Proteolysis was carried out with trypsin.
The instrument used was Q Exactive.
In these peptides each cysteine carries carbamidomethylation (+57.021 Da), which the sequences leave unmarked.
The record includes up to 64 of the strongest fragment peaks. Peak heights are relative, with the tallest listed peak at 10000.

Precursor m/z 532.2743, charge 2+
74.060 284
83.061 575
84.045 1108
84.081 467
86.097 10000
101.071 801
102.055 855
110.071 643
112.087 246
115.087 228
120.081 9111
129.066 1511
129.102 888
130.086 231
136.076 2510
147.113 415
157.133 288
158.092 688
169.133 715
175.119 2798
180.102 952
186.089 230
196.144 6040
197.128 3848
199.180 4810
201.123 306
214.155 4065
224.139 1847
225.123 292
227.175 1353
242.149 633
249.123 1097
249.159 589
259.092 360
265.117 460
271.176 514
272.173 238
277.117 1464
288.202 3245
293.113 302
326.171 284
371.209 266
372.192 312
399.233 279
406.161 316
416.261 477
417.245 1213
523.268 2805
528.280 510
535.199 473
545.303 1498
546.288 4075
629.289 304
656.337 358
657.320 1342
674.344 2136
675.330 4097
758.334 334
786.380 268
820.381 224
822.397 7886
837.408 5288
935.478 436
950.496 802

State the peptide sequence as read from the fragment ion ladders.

For precursor m/z 532.2743 and charge 2+: neutral mass 1062.534 Da.

Stepping through the y ions from the C-terminus, beginning from water plus a proton (19.018):
y1 175.119: +156.101 = R
y2 288.202: +113.083 = L/I
y3 417.245: +129.043 = E
y4 546.288: +129.043 = E
y5 675.330: +129.042 = E
y6 822.397: +147.067 = F
y7 935.478: +113.081 = L/I
From the last y ion to the whole peptide (MH+): 128.06 = Q

matched_peptide = QIFEEEIR; calculated_mass = 1062.535 Da. Caveat: nothing in these steps tells L from I.

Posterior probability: 99%
Peak assignments: 84.045 -> E-H2O immonium, 86.097 -> L/I immonium, 101.071 -> a1, 102.055 -> E immonium, 112.087 -> R-NH3 immonium, 120.081 -> F immonium, 158.092 -> y1-NH3, 175.119 -> y1, 214.155 -> a2, 224.139 -> b2-H2O, 225.123 -> b2-NH3, 242.149 -> b2, 249.123 -> int FE-CO, 259.092 -> int EE, 271.176 -> y2-NH3, 277.117 -> int FE, 288.202 -> y2, 371.209 -> b3-H2O, 372.192 -> b3-NH3, 399.233 -> y3-H2O, 406.161 -> int FEE, 417.245 -> y3, 523.268 -> parent-H2O^2, 528.280 -> y4-H2O, 535.199 -> int FEEE, 546.288 -> y4, 629.289 -> b5-H2O, 657.320 -> y5-H2O, 675.330 -> y5, 758.334 -> b6-H2O, 822.397 -> y6, 935.478 -> y7